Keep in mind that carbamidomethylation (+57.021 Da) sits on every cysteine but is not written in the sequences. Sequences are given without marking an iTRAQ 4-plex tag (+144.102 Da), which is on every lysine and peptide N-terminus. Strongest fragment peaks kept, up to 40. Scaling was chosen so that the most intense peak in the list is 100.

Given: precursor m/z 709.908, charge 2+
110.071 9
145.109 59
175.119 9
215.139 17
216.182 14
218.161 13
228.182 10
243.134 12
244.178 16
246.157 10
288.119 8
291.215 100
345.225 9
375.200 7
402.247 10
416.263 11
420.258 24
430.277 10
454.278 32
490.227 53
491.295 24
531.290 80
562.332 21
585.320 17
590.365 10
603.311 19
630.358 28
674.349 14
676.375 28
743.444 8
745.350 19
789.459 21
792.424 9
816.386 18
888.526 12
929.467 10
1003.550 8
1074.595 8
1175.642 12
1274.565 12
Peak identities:
intact tag 145.11
a1 216.18
b1 244.18
int TAD 288.12
y1 291.22
b2 345.23
y2-H2O 402.25
b3 416.26
y2 420.26
y3 491.30
b4 531.29
y4 562.33
b5 630.36
y5 676.38
b6 743.44
y6 789.46
y7 888.53
y8 1003.55
y9 1074.60
y10 1175.64
Peptide call: VTADVINAAEK
Estimated probability: 99%
Chemical formula: C56[13C]6H107N15[15N]2O20; Calculated mass: 1417.8020 Da; Share of listed intensity explained: 62%; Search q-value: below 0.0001; Source protein: D-3-phosphoglycerate dehydrogenase (Phgdh, Q61753); Protein positions: 59-69; Species: Mus musculus; Neutral mass: 1417.801 Da; Residues the ladder does not order: none

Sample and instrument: Sampled organism(s): Mus musculus. The sample was digested using trypsin. The instrument in this experiment was Q Exactive.